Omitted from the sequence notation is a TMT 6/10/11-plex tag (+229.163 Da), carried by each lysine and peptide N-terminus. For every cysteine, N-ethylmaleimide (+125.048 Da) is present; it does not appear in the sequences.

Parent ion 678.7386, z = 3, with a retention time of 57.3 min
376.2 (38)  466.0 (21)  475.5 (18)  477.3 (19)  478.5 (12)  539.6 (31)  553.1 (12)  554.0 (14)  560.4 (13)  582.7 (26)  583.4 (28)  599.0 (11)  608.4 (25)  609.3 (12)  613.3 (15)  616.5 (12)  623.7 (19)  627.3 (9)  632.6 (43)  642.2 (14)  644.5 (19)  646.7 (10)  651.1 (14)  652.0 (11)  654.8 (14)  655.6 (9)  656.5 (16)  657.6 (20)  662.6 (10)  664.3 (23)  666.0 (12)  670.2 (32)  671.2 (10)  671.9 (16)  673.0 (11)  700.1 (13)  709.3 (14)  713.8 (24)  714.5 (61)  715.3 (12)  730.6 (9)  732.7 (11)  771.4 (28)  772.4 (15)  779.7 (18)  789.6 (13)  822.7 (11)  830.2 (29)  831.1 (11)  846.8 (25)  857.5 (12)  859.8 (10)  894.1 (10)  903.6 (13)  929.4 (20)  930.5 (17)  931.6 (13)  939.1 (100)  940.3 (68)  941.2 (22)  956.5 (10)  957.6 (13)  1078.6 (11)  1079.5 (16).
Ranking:
1. LTKEFSVYMTK (99%)
Modifications: only the fixed ones
Theoretical neutral mass: 2033.1840 Da
Error: +4.9 ppm
Share of listed intensity explained: 23%
Bonds covered: 6 of 10
Protein: Aspartate aminotransferase, mitochondrial (Got2, P05202)
Residues: 394-404
Taxon: Mus musculus
Residues the ladder does not order: L1-E4, S6-V7
Assignments:
mz,ion
376.2,y1
477.3,y2
608.4,y3
771.4,y4
553.1,y7++
466.0,b4++
539.6,b5++
632.6,b7++
779.7,b9++
830.2,b10++
609.3,y3 isotope
772.4,y4 isotope

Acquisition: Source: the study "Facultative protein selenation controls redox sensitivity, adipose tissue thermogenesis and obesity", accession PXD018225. Sample organism: Mus musculus. Digestion protease: trypsin. These are CID spectra acquired on LTQ Orbitrap Velos. Fragment m/z values are accurate only to about 0.5.